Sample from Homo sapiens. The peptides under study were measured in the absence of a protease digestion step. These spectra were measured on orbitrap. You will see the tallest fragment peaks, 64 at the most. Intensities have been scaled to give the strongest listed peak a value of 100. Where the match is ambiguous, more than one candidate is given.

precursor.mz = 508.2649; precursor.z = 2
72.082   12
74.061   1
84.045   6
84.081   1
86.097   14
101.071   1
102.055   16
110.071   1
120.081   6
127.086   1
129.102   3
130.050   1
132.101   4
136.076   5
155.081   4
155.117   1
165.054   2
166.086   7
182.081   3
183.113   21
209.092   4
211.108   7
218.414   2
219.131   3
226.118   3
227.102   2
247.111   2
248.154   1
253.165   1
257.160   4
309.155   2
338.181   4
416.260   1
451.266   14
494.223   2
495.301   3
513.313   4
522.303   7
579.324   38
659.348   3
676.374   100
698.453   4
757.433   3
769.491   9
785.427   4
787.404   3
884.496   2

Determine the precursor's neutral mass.
1014.515 Da, obtained as 2 × (m/z − 1.00728).

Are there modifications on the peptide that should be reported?
Yes: cyclisation to pyroglutamate on the N-terminus.

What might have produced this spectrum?
(pyro)-QVEPGALRY, firm, 99%

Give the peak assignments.
- Imm-V, 72.08
- a1+, 84.05
- Imm-L/I, 86.10
- Imm-Q, 101.07
- Imm-E, 102.06
- int PG-CO, 127.09
- Imm-Y, 136.08
- int PG, 155.08
- y1+, 182.08
- a2+, 183.11
- int EP-H2O, 209.09
- b2+, 211.11
- int PGA, 226.12
- int EP, 227.10
- y2+, 338.18
- y3+, 451.27
- b5+, 494.22
- int PGALR, 495.30
- y4+, 522.30
- y5+, 579.32
- y6-NH3+, 659.35
- y6+, 676.37
- y7-H2O+, 787.40

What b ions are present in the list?
b2 and b5.

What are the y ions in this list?
y1, y2, y3, y4, y5 and y6.

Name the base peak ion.
m/z: 676.374 | Ion: y6+ | Description: the last 6 residues (PGALRY), charge 1+

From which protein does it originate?
Obscurin-like protein 1 (OBSL1, O75147), residues 662 to 670.